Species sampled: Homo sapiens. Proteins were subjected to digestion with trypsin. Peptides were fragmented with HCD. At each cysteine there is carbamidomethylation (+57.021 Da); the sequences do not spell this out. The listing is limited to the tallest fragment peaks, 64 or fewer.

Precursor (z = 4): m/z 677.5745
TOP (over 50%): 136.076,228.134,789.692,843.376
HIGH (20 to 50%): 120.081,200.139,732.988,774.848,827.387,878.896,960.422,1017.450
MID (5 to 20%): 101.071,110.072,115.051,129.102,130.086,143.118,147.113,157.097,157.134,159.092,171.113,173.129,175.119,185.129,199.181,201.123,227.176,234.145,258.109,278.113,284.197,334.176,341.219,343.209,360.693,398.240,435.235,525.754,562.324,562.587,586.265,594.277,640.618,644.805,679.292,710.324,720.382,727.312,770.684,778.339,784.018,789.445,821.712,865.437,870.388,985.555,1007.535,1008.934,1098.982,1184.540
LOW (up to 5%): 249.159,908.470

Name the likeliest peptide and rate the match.
1. [Carbamyl]-AIIGLYNYAHEMTHGASDREYPR (firm, 99%)

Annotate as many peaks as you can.
789.692	y20³⁺
228.134	b2
136.076	Y immonium
843.376	y14²⁺
878.896	y15²⁺
732.988	y18³⁺
827.387	y21³⁺
1017.450	y17²⁺
774.848	y13²⁺
960.422	y16²⁺
200.139	a2
770.684	y19³⁺
341.219	b3
710.324	y12²⁺
199.181	internal II-CO
143.118	internal IG-CO
398.240	b4
278.113	internal YN
110.072	H immonium
1098.982	y18²⁺
115.051	b1
360.693	y5²⁺
171.113	internal IG
175.119	y1
284.197	internal IIG
562.587	y14³⁺
640.618	y16³⁺
644.805	y11²⁺
227.176	internal II
586.265	y15³⁺
435.235	y3
720.382	y5
870.388	y15-NH3²⁺
1008.934	y17-NH3²⁺
594.277	y10²⁺
525.754	y9²⁺
334.176	internal GLY

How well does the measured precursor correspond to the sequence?
Taking 677.5725 as the calculated m/z, the error equals +3.0 ppm.

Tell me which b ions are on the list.
b1, b2, b3 and b4.